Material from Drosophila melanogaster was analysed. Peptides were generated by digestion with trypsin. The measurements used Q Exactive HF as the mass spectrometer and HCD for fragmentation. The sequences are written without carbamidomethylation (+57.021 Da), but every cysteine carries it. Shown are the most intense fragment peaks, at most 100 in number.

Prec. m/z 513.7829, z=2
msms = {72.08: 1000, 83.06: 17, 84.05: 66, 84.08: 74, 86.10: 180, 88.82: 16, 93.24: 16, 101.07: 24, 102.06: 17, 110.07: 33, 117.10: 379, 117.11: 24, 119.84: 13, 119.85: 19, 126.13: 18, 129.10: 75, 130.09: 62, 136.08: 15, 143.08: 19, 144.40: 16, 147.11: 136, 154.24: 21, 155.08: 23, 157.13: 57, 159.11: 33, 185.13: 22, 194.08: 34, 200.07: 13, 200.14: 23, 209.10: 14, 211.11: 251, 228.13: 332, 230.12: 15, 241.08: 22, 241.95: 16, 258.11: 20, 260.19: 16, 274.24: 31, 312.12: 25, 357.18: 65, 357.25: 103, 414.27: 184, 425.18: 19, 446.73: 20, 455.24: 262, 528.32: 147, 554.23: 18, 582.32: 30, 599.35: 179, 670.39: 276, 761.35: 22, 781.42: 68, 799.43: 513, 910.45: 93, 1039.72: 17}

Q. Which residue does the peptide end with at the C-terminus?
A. K, lysine.

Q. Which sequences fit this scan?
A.
1. VQEAANGPLK	very strong, 99%

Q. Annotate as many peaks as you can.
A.
  72.08 immonium V
  84.05 immonium E-H2O
  84.08 immonium K-NH3
  86.10 immonium L/I
  101.07 immonium Q
  102.06 immonium E
  129.10 y1-H2O
  130.09 y1-NH3
  143.08 int(AA)
  147.11 y1
  155.08 int(GP)
  200.14 a2
  211.11 b2-NH3
  228.13 b2
  258.11 int(QE)
  260.19 y2
  357.18 b3
  357.25 y3
  414.27 y4
  455.24 y9-H2O^2
  528.32 y5
  582.32 y6-NH3
  599.35 y6
  670.39 y7
  781.42 y8-H2O
  799.43 y8

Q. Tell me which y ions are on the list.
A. y1, y2, y3, y4, y5, y6, y7 and y8.

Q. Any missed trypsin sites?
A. None present.

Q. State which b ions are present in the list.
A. b2 and b3.

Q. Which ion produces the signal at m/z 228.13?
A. Ion: b2. m/z: 228.13. Corresponds to the first 2 residues (VQ), charge 1+.